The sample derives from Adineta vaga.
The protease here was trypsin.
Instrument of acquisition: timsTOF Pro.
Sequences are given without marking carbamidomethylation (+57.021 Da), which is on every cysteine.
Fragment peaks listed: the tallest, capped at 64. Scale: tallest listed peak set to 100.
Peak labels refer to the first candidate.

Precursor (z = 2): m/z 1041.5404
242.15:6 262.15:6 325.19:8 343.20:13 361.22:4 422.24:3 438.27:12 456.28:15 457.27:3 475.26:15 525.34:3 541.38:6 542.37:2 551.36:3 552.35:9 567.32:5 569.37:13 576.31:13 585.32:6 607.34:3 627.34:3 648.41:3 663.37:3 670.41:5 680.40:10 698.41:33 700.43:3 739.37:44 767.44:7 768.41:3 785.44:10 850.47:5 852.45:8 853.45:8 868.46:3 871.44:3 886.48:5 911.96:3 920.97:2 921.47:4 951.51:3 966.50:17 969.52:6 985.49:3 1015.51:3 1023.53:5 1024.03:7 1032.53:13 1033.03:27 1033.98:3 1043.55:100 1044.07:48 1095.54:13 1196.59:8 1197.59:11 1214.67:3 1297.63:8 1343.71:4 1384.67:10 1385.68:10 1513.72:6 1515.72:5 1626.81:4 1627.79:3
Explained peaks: none made
ID: none found
Measured neutral mass: 2081.066 Da